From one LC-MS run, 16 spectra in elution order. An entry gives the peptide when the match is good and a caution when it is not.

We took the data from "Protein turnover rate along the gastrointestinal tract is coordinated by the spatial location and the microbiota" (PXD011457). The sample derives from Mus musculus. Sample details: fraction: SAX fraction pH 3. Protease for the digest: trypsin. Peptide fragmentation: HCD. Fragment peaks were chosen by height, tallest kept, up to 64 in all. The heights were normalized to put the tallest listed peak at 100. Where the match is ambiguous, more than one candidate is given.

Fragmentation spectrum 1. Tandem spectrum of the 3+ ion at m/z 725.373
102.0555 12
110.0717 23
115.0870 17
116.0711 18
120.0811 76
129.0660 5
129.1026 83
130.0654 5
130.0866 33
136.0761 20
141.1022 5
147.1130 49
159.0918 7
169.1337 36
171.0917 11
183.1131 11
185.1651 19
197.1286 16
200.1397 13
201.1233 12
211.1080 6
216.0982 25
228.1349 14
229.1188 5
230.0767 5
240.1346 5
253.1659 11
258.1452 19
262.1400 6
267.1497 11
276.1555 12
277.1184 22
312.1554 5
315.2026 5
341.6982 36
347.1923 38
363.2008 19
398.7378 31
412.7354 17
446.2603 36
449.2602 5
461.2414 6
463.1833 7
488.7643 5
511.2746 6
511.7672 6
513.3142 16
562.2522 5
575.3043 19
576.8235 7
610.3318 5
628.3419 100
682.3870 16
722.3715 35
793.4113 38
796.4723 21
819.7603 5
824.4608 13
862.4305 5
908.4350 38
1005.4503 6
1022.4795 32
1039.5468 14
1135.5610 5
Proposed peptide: LRKDDPVTNLNN[Deamidated]AFEVAEK, near certain, 98%
Peak assignments: 628.3419 b5 | 129.1026 y1-H2O | 120.0811 imm(F) | 147.1130 y1 | 347.1923 y3 | 908.4350 y8 | 793.4113 y7 | 446.2603 y4 | 169.1337 internal PV-CO | 722.3715 y6 | 130.0866 y1-NH3 | 1022.4795 y9 | 216.0982 internal TN | 277.1184 internal FE | 796.4723 a7 | 258.1452 y2-H2O | 363.2008 b6++ | 575.3043 y5 | 412.7354 b7++ | 513.3142 b4 | 197.1286 internal PV | 228.1349 internal NL | 1039.5468 b9 | 824.4608 b7 | 200.1397 internal NL-CO | 201.1233 internal VT | 102.0555 imm(E) | 276.1555 y2 | 253.1659 b2-NH3 | 183.1131 internal VT-H2O | 576.8235 b10++ | 463.1833 internal N[Deamidated]AFE | 511.7672 b9-NH3++ | 1005.4503 y9-NH3 | 211.1080 internal EV-H2O | 511.2746 b9-H2O++ | 229.1188 internal EV | 610.3318 b5-H2O | 1135.5610 y10 | 312.1554 internal DPV | 230.0767 internal NN[Deamidated]

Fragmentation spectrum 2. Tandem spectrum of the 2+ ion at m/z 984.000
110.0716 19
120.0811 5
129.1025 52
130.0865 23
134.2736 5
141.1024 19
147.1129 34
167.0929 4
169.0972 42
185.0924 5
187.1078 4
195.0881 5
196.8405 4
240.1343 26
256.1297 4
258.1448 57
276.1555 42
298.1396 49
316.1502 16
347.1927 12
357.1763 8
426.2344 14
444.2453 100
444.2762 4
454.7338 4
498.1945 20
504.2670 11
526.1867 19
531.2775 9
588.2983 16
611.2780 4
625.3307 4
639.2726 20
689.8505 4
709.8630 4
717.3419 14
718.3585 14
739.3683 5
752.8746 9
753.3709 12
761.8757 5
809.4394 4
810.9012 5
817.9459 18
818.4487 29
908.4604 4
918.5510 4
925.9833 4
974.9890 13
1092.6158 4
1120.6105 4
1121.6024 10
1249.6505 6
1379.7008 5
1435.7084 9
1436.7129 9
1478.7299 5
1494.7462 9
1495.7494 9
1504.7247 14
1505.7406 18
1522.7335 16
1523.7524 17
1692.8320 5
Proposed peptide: DTDGHLIRVIEEGSPAEK at M+1, near certain, 99%
Peak assignments: 444.2453 y4 | 258.1448 y2-H2O | 129.1025 y1-H2O | 298.1396 internal PAE | 169.0972 internal PA | 276.1555 y2 | 147.1129 y1 | 818.4487 y15++ M+1 | 130.0865 y1-NH3 | 639.2726 b6 | 498.1945 a5 | 110.0716 imm(H) | 141.1024 internal PA-CO | 526.1867 b5 | 1505.7406 b14-H2O M+1 | 817.9459 y15++ | 588.2983 y6 | 1504.7247 b14-H2O | 426.2344 y4-H2O | 718.3585 b13++ | 717.3419 y7 | 974.9890 prec-NH3++ | 347.1927 y3 | 753.3709 b14-NH3++ | 504.2670 b9++ | 752.8746 b14-H2O++ | 531.2775 y5 | 1436.7129 b13 M+1 | 1435.7084 b13 | 1249.6505 b11 | 761.8757 b14++ | 185.0924 internal SP | 195.0881 internal GH | 809.4394 y15-NH3++ | 908.4604 b8 | 256.1297 internal SPA | 925.9833 y17++ | 611.2780 a6 | 625.3307 b11++ | 689.8505 b12++ | 167.0929 internal GH-CO | 1092.6158 a10 | 1120.6105 b10

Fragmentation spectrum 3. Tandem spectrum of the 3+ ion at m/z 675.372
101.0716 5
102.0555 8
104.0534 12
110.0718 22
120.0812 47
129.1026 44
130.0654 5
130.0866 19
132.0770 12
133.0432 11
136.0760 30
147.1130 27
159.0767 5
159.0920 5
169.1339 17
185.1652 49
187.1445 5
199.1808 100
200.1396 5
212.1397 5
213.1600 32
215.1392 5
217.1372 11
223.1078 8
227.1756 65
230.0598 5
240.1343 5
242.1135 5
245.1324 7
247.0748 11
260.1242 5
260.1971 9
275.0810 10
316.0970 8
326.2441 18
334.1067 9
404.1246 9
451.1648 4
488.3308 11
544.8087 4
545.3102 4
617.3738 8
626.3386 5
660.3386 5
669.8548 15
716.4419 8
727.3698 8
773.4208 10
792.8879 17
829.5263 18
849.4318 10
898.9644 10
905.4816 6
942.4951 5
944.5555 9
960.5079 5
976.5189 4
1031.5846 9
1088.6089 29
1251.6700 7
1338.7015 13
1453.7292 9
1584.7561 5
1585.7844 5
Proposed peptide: IIVIMDSYGSDLVERGKK at M+1, near certain, 99%
Peak assignments: 199.1808 a2 | 227.1756 b2 | 185.1652 internal IV-CO | 129.1026 y1-H2O | 213.1600 internal IV | 136.0760 imm(Y) | 1088.6089 y10 | 147.1130 y1 | 130.0866 y1-NH3 | 326.2441 b3 | 829.5263 y7 | 792.8879 y14++ | 669.8548 y12++ | 1338.7015 y12 | 104.0534 imm(M) | 488.3308 y4 | 217.1372 internal IM-CO | 247.0748 internal MD | 849.4318 y15++ | 898.9644 y16++ | 944.5555 y8 | 1031.5846 y9 | 1453.7292 y13 | 334.1067 internal MDS | 102.0555 imm(E) | 617.3738 y5 | 316.0970 internal MDS-H2O | 727.3698 y13++ | 716.4419 y6 | 1251.6700 y11 | 245.1324 internal IM | 1584.7561 y14 | 626.3386 y11++ | 545.3102 y10++ M+1 | 544.8087 y10++

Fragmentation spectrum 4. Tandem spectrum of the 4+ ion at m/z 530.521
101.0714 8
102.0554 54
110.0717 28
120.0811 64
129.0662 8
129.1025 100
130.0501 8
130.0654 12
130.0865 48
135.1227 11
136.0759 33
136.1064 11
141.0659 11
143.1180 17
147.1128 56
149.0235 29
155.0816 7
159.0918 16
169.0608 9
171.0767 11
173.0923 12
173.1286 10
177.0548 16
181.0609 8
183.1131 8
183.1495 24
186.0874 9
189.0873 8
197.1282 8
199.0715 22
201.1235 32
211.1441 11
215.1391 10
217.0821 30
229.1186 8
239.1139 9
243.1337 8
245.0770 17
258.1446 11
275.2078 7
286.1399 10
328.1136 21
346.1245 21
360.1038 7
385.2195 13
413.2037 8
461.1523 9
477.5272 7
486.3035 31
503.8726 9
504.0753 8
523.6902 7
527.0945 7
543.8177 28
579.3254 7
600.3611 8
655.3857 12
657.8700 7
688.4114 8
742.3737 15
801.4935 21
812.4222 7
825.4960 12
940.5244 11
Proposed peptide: ESEITDEDIDGILERGAKK at M+1, near certain, 99%
Peak assignments: 129.1025 y1-H2O | 147.1128 y1 | 102.0554 a1 | 130.0865 y1-NH3 | 486.3035 y9++ | 217.0821 b2 | 543.8177 y10++ | 199.0715 b2-H2O | 801.4935 y7 | 328.1136 b3-H2O | 346.1245 b3 | 286.1399 internal IDG | 461.1523 internal TDED | 189.0873 a2 | 600.3611 y11++ | 688.4114 y6 | 657.8700 y12++ | 360.1038 internal DED | 275.2078 y2

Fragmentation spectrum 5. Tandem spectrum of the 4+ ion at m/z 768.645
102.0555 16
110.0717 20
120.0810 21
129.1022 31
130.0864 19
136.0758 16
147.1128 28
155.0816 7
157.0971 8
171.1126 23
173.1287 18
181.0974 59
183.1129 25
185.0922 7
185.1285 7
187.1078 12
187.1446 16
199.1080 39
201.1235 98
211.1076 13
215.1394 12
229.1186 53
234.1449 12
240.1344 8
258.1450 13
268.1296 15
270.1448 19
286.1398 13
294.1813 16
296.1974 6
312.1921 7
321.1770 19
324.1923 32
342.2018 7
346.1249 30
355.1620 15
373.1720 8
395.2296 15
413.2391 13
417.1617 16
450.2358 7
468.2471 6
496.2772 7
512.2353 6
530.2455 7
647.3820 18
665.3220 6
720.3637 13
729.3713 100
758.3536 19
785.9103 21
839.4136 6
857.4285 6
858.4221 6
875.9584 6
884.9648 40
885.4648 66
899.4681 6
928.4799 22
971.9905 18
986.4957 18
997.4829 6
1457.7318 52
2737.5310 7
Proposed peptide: EVIATEDVASLSSPTLPSSSLSHDRAVSSK at M+1, near certain, 99%
Peak assignments: 729.3713 y14++ | 201.1235 a2 | 885.4648 y17++ M+1 | 181.0974 internal PT-H2O | 229.1186 b2 | 1457.7318 y14 | 884.9648 y17++ | 199.1080 internal PT | 324.1923 y6++ | 129.1022 y1-H2O | 346.1249 internal TED | 147.1128 y1 | 171.1126 internal VA | 785.9103 y15++ | 110.0717 imm(H) | 321.1770 y3 | 130.0864 y1-NH3 | 758.3536 b7 | 971.9905 y19++ | 647.3820 y6 | 986.4957 y9 | 294.1813 internal PTL-H2O | 417.1617 internal ATED | 102.0555 a1 | 187.1446 internal TL-CO | 395.2296 b4-H2O | 720.3637 y14-H2O++ | 413.2391 b4 | 258.1450 internal VAS | 211.1076 b2-H2O | 286.1398 internal DVA | 215.1394 internal TL | 234.1449 y2 | 187.1078 internal VS | 240.1344 internal VAS-H2O | 157.0971 internal SP-CO | 373.1720 internal DVAS | 342.2018 b3 | 312.1921 internal PTL | 185.0922 internal SP | 450.2358 y8++ | 185.1285 internal IA | 496.2772 b5-H2O | 997.4829 b10-H2O | 899.4681 y8 | 839.4136 b8-H2O | 857.4285 b8 | 875.9584 y17-H2O++

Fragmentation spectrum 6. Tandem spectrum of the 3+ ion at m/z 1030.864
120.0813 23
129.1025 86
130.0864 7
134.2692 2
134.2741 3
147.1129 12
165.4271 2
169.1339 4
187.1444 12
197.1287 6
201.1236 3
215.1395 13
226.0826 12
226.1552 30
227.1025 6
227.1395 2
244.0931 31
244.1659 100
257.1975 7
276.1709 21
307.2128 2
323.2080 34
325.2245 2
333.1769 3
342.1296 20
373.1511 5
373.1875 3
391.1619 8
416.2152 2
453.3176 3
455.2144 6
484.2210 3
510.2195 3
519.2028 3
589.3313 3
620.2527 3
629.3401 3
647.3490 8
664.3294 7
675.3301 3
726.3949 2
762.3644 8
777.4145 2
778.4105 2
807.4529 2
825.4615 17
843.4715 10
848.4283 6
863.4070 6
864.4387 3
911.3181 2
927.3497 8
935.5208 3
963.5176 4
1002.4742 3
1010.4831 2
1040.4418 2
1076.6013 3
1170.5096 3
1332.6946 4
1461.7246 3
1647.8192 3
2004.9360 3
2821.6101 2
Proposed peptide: ENFKKPVPPKPEDLSVIC[Carbamidomethyl]FTSGTTGDPK at M+2, very likely, 90%
Peak assignments: 244.1659 y2 | 129.1025 y1-H2O | 323.2080 internal PPK | 244.0931 b2 | 226.1552 y2-H2O | 120.0813 imm(F) | 276.1709 internal FK | 342.1296 internal PED | 825.4615 b7-H2O | 226.0826 b2-H2O | 147.1129 y1 | 843.4715 b7 | 391.1619 b3 | 762.3644 y8 | 647.3490 b5 | 130.0864 y1-NH3 | 257.1975 internal KK | 664.3294 internal PPKPED | 197.1287 internal PV | 227.1025 internal PE | 863.4070 y9 | 455.2144 internal PEDL | 373.1511 b3-H2O | 169.1339 internal PV-CO | 1170.5096 y11 | 675.3301 y7 | 453.3176 internal KKPV | 629.3401 b5-H2O | 201.1236 internal LS | 227.1395 y2-NH3 | 416.2152 y4 | 325.2245 internal KPV | 726.3949 b6-H2O | 1010.4831 y10

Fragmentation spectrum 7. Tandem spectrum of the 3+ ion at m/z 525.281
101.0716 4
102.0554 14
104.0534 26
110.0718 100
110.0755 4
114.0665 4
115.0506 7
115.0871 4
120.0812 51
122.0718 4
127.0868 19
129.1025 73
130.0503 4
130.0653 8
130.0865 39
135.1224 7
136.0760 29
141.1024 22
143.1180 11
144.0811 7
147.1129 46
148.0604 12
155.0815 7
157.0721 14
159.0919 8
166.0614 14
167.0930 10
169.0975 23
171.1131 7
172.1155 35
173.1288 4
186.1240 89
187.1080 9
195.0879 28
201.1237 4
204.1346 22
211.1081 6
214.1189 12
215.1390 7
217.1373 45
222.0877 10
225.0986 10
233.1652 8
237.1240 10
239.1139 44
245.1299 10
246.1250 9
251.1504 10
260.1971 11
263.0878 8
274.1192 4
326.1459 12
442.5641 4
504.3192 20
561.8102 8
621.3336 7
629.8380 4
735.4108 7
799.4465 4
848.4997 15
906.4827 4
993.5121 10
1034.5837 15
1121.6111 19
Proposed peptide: NVTHSWIERVFGK at M+1, near certain, 99%
Peak assignments: 110.0718 imm(H) | 186.1240 a2 | 129.1025 y1-H2O | 120.0812 imm(F) | 147.1129 y1 | 239.1139 internal TH | 130.0865 y1-NH3 | 204.1346 y2 | 1121.6111 y9 | 848.4997 y7 | 1034.5837 y8 | 102.0554 imm(E) | 214.1189 b2 | 326.1459 internal THS | 225.0986 internal HS | 187.1080 y2-NH3 | 246.1250 internal SW-CO | 159.0919 imm(W) | 735.4108 y6 | 201.1237 internal VT | 629.8380 y10++ | 274.1192 internal SW | 173.1288 internal VT-CO

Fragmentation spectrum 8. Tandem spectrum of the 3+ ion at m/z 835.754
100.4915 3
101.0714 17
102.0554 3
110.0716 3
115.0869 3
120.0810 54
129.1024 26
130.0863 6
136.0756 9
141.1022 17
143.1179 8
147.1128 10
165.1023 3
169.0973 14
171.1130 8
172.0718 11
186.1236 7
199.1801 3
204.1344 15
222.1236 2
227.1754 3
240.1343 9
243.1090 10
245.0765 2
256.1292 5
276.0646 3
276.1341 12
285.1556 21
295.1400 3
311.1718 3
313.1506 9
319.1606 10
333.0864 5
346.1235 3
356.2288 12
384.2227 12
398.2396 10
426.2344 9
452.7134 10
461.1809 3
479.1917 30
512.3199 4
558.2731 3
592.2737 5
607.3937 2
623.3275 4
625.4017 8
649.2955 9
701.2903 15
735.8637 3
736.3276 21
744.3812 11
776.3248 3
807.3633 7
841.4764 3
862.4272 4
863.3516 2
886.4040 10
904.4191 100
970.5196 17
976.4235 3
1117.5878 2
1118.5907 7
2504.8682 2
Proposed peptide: LGNVKLTDEFQANGIPASGIC[Carbamidomethyl]DGK at M+1, near certain, 99%
Peak assignments: 904.4191 y9 | 120.0810 imm(F) | 479.1917 y4 | 129.1024 y1-H2O | 285.1556 b3 | 736.3276 y7 | 101.0714 imm(Q) | 141.1022 internal PA-CO | 970.5196 b9 | 204.1344 y2 | 169.0973 internal PA | 276.1341 internal FQ | 384.2227 b4 | 356.2288 a4 | 744.3812 b14++ | 172.0718 internal GN | 243.1090 internal ANG | 886.4040 y9-H2O | 319.1606 y3 | 147.1128 y1 | 452.7134 y9++ | 426.2344 internal PASGI | 649.2955 y6 | 313.1506 internal PASG | 625.4017 b6 | 143.1179 a2 | 171.1130 b2 | 807.3633 y8 | 1118.5907 b10 M+1 | 186.1236 y2-H2O | 130.0863 y1-NH3 | 592.2737 y5 | 256.1292 internal PAS | 333.0864 internal C[Carbamidomethyl]DG | 512.3199 b5 | 623.3275 b11++ | 346.1235 internal TDE | 735.8637 b14-NH3++ | 102.0554 imm(E) | 276.0646 internal C[Carbamidomethyl]D | 461.1809 y4-H2O | 841.4764 b8 | 245.0765 internal DE | 1117.5878 b10 | 607.3937 b6-H2O

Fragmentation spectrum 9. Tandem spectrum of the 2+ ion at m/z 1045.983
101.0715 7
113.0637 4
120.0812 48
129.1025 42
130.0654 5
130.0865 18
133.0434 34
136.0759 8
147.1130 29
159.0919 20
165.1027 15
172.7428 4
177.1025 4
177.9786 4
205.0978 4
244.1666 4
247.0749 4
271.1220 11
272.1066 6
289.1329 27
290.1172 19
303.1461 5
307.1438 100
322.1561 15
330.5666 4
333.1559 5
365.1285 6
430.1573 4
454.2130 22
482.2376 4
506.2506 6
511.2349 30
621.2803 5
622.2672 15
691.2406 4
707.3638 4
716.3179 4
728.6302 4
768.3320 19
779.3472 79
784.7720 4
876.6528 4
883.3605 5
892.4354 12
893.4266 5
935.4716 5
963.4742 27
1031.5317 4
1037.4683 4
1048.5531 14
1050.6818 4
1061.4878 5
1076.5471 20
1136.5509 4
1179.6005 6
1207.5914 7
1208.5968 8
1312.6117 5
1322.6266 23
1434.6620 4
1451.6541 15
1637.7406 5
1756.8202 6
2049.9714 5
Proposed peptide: WYRTGDIALMDEQGFC[Carbamidomethyl]K at M+1, near certain, 99%
Peak assignments: 307.1438 y2 | 779.3472 b6 | 120.0812 imm(F) | 129.1025 y1-H2O | 133.0434 imm(C(cam)) | 511.2349 y4 | 147.1130 y1 | 963.4742 b8 | 289.1329 y2-H2O | 1322.6266 b11 | 454.2130 y3 | 159.0919 imm(W) | 1076.5471 b9 | 290.1172 y2-NH3 | 768.3320 y6 | 130.0865 y1-NH3 | 322.1561 a2 | 1451.6541 b12 | 622.2672 y5-NH3 | 1048.5531 a9 | 892.4354 b7 | 1208.5968 b10 M+1 | 136.0759 imm(Y) | 1207.5914 b10 | 101.0715 imm(Q) | 1179.6005 a10 | 506.2506 b3 | 365.1285 internal GFC[Carbamidomethyl] | 333.1559 internal QGF | 883.3605 y7 | 935.4716 a8 | 430.1573 internal DEQG | 247.0749 internal MD | 177.1025 internal GF-CO | 482.2376 b8++ | 205.0978 internal GF

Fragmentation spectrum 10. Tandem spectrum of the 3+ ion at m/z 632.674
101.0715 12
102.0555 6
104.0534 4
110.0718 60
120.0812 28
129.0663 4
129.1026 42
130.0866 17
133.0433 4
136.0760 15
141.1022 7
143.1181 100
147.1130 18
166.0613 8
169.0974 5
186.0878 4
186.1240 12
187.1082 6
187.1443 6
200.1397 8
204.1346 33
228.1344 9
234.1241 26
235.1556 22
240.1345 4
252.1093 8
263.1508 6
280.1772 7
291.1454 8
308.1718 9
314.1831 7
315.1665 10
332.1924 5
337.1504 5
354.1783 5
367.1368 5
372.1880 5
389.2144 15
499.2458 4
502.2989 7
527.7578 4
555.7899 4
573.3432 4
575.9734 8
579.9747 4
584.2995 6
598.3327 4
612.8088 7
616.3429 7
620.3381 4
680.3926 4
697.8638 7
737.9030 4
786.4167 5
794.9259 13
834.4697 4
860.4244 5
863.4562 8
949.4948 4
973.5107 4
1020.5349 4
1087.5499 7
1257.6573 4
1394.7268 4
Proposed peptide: [Carbamidomethyl]-IHNDVDRFLINLGQGK, likely, 75% / IH[Carbamidomethyl]NDVDRFLINLGQGK, long shot, 10%
Peak assignments, assuming the first: 143.1181 a1 | 110.0718 imm(H) | 129.1026 y1-H2O | 204.1346 y2 | 120.0812 imm(F) | 147.1130 y1 | 130.0866 y1-NH3 | 389.2144 y4 | 794.9259 y14++ | 186.1240 y2-H2O | 101.0715 imm(Q) | 315.1665 y3-NH3 | 228.1344 internal IN | 308.1718 b2 | 252.1093 internal HN | 575.9734 y15+++ | 200.1397 internal IN-CO | 863.4562 y15++ | 502.2989 y5 | 697.8638 b11++ | 314.1831 y3-H2O | 280.1772 a2 | 616.3429 y6 | 187.1082 y2-NH3 | 584.2995 b9++ | 372.1880 y4-NH3 | 332.1924 y3 | 367.1368 internal HND | 786.4167 y14-NH3++ | 573.3432 y10++ | 186.0878 internal GQ | 737.9030 y13++ | 527.7578 b8++ | 680.3926 y12++ | 1394.7268 b11

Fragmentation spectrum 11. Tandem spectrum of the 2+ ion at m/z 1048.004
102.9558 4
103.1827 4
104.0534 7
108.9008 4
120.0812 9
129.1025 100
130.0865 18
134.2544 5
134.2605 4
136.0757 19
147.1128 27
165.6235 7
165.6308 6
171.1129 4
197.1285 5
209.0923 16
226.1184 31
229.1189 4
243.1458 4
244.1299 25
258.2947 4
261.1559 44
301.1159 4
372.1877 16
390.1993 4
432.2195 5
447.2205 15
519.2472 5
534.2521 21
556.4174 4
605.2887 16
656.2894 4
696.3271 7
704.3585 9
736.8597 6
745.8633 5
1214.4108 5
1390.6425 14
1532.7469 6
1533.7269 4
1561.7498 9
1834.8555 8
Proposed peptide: MKGDYFRYLSEVASGENK at M+1, very likely, 90%
Peak assignments: 129.1025 y1-H2O | 261.1559 y2 | 147.1128 y1 | 244.1299 y2-NH3 | 534.2521 y5 | 136.0757 imm(Y) | 130.0865 y1-NH3 | 372.1877 y3-H2O | 605.2887 y6 | 447.2205 y4 | 1390.6425 b11 | 120.0812 imm(F) | 704.3585 y7 | 1834.8555 y16 | 104.0534 imm(M) | 301.1159 internal GEN | 171.1129 internal VA | 229.1189 internal EV | 243.1458 y2-H2O | 390.1993 y3

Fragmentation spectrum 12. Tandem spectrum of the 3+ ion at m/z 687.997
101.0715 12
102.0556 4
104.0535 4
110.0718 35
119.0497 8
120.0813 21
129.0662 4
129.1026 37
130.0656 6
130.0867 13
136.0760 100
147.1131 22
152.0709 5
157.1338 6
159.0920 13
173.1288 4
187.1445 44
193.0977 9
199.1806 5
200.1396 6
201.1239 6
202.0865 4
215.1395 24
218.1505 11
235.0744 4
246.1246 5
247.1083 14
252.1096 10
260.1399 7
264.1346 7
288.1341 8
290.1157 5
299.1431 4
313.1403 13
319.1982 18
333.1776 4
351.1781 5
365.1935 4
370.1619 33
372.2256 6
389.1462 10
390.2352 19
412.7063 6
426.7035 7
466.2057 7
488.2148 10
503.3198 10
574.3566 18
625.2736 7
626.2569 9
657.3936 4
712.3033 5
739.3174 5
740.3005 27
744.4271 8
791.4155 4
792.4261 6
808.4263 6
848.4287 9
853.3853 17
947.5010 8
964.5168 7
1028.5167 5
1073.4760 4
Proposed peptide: QYDVHNLYGYSM[Oxidation]AIATAK at M+1, very likely, 90%
Peak assignments: 136.0760 imm(Y) | 129.1026 y1-H2O | 110.0718 imm(H) | 370.1619 b6-H2O++ | 740.3005 b6-NH3 | 147.1131 y1 | 390.2352 y4 | 574.3566 y6 | 319.1982 y3 | 853.3853 b7-NH3 | 130.0867 y1-NH3 | 313.1403 b5-H2O++ | 101.0715 a1 | 218.1505 y2 | 389.1462 b3-H2O | 252.1096 internal HN | 503.3198 y5 | 488.2148 b4-H2O | 626.2569 b5-NH3 | 744.4271 y8-CH4SO | 625.2736 b5-H2O | 426.7035 b7-H2O++ | 964.5168 y10-CH4SO | 466.2057 internal DVHN | 264.1346 a2 | 200.1396 y2-H2O | 808.4263 y8 | 372.2256 y4-H2O | 201.1239 y2-NH3 | 739.3174 b6-H2O | 1028.5167 y10 | 351.1781 internal VHN | 1073.4760 b9-NH3 | 235.0744 internal SM[Oxidation] | 657.3936 y7-CH4SO | 104.0535 imm(M) | 365.1935 internal HNL

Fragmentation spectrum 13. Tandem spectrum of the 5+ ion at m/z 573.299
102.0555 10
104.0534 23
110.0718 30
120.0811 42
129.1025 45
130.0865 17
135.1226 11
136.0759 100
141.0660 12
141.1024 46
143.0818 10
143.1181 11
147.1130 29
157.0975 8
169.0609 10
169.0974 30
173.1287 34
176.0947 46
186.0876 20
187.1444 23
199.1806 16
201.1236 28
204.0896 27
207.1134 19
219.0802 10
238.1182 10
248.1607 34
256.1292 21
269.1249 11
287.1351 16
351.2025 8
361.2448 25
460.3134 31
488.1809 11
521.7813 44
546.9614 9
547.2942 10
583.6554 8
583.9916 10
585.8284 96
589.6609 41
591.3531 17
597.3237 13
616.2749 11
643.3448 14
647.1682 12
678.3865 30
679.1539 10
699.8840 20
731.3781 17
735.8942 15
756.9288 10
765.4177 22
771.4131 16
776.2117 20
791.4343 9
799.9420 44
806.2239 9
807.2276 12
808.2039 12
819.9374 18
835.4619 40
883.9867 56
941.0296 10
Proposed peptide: ANTMSNYSLLPASLLDHRQGEFLRK at M+1, toss-up, 60% / ANTMSN[Deamidated]YSLLPASLLDHRQGEFLRK, long shot, 30%
Peak assignments, assuming the first: 136.0759 imm(Y) | 585.8284 y9++ | 883.9867 y15++ | 141.1024 internal PA-CO | 129.1025 y1-H2O | 799.9420 y13++ | 120.0811 imm(F) | 589.6609 y15+++ | 835.4619 y14++ | 173.1287 internal SL-CO | 169.0974 internal PA | 110.0718 imm(H) | 147.1130 y1 | 201.1236 internal SL | 104.0534 imm(M) | 256.1292 internal PAS | 699.8840 y11++ | 186.0876 b2 | 130.0865 y1-NH3 | 287.1351 b3 | 643.3448 y10++ | 597.3237 internal PASLLD | 269.1249 b3-H2O | 488.1809 b5-NH3 | 219.0802 internal MS | 102.0555 imm(E) | 169.0609 b2-NH3 | 238.1182 internal PAS-H2O | 791.4343 y13-NH3++

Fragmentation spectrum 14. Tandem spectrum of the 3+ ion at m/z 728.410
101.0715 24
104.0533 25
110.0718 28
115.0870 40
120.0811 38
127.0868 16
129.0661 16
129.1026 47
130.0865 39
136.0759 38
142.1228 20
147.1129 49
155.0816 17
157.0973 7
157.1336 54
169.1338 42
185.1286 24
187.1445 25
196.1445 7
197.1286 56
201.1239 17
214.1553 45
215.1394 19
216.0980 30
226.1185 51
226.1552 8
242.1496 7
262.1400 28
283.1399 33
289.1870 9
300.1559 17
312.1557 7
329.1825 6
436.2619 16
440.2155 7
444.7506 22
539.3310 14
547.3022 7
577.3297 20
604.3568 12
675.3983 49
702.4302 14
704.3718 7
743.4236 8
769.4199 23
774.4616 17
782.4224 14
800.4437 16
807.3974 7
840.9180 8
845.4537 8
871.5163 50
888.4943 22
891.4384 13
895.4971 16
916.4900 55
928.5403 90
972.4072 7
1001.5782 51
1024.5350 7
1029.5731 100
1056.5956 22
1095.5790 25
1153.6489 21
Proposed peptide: ALDLAREFLPQGPVAMRVAK at M+1, near certain, 99%
Peak assignments: 1029.5731 b9 | 928.5403 y9 | 197.1286 internal PV | 916.4900 b8 | 157.1336 a2 | 226.1185 internal PQ | 1001.5782 a9 | 871.5163 y8 | 147.1129 y1 | 675.3983 y6 | 129.1026 y1-H2O | 169.1338 internal PV-CO | 130.0865 y1-NH3 | 120.0811 imm(F) | 283.1399 internal PQG | 104.0533 imm(M) | 101.0715 imm(Q) | 185.1286 b2 | 769.4199 b7 | 888.4943 a8 | 1056.5956 y10 | 1153.6489 y11 | 577.3297 y11++ | 155.0816 internal GP | 300.1559 b3 | 774.4616 y7 | 201.1239 y2-NH3 | 436.2619 y8++ | 127.0868 internal GP-CO | 604.3568 y5

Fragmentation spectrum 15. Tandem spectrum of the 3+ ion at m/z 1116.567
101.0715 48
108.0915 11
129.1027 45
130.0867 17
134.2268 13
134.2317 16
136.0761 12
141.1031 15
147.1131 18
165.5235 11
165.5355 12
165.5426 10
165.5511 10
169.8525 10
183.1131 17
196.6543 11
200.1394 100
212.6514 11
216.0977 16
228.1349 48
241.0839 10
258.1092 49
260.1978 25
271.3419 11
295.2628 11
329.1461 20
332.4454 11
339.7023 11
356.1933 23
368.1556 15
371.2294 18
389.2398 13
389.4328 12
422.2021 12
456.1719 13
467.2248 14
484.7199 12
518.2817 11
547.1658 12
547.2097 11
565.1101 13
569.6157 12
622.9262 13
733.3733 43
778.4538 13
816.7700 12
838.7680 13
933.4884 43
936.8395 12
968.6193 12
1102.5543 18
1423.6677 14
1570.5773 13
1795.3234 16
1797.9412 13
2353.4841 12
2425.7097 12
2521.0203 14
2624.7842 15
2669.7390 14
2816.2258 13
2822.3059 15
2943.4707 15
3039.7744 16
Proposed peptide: NLQEAKEQFERQSQTLQQQVTVNTEELK at M+1, likely, 75%
Peak assignments: 200.1394 a2 | 228.1349 b2 | 101.0715 imm(Q) | 129.1027 y1-H2O | 733.3733 y6 | 933.4884 y8 | 260.1978 y2 | 356.1933 b3 | 329.1461 internal QEA | 371.2294 y3-H2O | 147.1131 y1 | 130.0867 y1-NH3 | 467.2248 b4-H2O | 389.2398 y3 | 518.2817 y4

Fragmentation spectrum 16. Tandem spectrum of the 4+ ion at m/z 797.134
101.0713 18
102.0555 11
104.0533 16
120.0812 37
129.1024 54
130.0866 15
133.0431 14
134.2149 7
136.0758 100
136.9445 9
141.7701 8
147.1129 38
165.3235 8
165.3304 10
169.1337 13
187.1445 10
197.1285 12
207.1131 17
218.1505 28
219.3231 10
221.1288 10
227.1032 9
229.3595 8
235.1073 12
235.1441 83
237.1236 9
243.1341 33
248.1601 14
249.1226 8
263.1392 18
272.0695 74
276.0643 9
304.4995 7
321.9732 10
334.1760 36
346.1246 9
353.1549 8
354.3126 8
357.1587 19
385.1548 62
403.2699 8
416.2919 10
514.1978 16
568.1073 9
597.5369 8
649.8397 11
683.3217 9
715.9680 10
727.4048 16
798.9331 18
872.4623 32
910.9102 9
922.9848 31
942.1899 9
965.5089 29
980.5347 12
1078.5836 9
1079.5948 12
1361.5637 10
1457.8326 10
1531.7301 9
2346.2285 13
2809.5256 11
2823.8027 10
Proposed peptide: VYAAATEDMDC[Carbamidomethyl]LTFGSPVLMRHLTASEAK at M+1, very likely, 90%
Peak assignments: 136.0758 imm(Y) | 235.1441 a2 | 129.1024 y1-H2O | 147.1129 y1 | 120.0812 imm(F) | 334.1760 b3 | 872.4623 y16++ | 922.9848 y17++ | 218.1505 y2 | 798.9331 y15++ | 263.1392 b2 | 104.0533 imm(M) | 130.0866 y1-NH3 | 133.0431 imm(C(cam)) | 102.0555 imm(E) | 346.1246 internal TED